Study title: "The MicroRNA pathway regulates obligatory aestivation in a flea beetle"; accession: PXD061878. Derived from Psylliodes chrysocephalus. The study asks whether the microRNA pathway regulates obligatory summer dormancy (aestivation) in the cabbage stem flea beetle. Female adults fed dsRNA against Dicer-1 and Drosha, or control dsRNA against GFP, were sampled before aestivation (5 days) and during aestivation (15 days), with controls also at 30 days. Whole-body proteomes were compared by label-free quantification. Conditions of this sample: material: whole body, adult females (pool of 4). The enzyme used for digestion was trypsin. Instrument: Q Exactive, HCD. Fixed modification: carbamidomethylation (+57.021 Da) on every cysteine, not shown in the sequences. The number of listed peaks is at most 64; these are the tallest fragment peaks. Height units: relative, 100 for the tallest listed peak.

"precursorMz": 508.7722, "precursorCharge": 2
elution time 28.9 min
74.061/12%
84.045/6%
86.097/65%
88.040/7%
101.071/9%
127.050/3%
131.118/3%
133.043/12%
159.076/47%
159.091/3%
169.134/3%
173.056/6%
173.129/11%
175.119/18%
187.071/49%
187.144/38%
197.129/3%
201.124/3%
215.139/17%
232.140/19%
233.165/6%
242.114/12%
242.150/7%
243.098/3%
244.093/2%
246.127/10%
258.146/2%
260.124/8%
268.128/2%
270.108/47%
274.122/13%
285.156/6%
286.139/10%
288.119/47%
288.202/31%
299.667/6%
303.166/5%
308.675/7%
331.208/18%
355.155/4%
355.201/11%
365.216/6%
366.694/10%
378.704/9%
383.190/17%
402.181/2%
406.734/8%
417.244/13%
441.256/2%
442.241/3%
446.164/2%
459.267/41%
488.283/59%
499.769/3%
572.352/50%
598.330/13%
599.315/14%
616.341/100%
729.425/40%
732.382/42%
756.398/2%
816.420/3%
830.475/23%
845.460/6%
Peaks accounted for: 74.061 [imm. T]; 84.045 [imm. E-18]; 86.097 [imm. L/I]; 88.040 [a(1)]; 101.071 [imm. Q]; 159.076 [a(2)]; 175.119 [y(1)]; 187.071 [b(2)]; 187.144 [internal-TL-28]; 197.129 [internal-TL-18]; 215.139 [internal-TL]; 242.150 [internal-LQ]; 260.124 [a(3)]; 270.108 [b(3)-18]; 288.119 [b(3)]; 288.202 [y(2)]; 299.667 [y(5)-18^2]; 308.675 [y(5)^2]; 365.216 [y(6)^2]; 383.190 [b(4)-18]; 406.734 [y(7)-18^2]; 417.244 [y(3)]; 488.283 [y(4)]; 499.769 [precursor-18^2]; 598.330 [y(5)-18]; 599.315 [y(5)-17]; 616.341 [y(5)]; 729.425 [y(6)]; 830.475 [y(7)]
Plausible peptides:
* DATLQAELR: 99%
Mods: none
Precursor error: +0.0 ppm
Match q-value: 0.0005
Organism: Psylliodes chrysocephalus
Precursor neutral mass: 1015.530 Da
Order not shown by the fragments: D1-A2